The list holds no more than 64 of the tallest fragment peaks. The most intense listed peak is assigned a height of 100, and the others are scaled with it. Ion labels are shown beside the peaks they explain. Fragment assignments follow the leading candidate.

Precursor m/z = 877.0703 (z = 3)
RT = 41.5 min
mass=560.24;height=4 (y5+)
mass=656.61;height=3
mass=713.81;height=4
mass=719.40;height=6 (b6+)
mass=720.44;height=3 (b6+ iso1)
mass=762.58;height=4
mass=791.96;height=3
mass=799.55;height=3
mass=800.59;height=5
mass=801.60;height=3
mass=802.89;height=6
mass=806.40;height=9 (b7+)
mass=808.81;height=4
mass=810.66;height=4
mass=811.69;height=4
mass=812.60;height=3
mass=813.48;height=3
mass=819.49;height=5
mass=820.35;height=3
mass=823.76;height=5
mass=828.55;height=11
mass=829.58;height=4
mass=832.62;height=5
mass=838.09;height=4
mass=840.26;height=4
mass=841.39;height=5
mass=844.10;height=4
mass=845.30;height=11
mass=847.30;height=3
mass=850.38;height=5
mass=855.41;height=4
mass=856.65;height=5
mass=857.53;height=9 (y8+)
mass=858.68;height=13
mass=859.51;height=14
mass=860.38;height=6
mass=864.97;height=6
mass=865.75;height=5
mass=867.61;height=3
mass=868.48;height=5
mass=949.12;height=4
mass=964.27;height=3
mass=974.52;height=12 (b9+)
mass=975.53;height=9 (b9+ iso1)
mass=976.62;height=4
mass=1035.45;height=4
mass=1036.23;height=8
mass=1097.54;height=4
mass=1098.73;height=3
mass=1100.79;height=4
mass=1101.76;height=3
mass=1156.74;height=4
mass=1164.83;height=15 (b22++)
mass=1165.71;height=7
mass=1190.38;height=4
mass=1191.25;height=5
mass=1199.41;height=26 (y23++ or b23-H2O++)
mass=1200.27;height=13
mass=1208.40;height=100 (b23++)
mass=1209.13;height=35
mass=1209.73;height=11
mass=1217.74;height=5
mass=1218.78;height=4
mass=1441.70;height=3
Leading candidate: TMKETQSPAPLQNSSGDPAEEESPV 0.99
Modifications: none
Formula: C108H173N29O45S
Precursor mass error: +1.1 ppm
Bond coverage: 7 of 24
Order taken from the database: T1-Q6, P8-A9, P10-D17, P18-E20, P24-V25

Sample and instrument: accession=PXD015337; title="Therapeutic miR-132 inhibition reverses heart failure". Species: Rattus norvegicus. Sample details: material: neonatal rat cardiomyocytes, membrane protein fraction. Digestion was done with trypsin. These spectra were measured on Orbitrap Fusion Lumos. The fragment scans are low resolution (about ±0.5 m/z).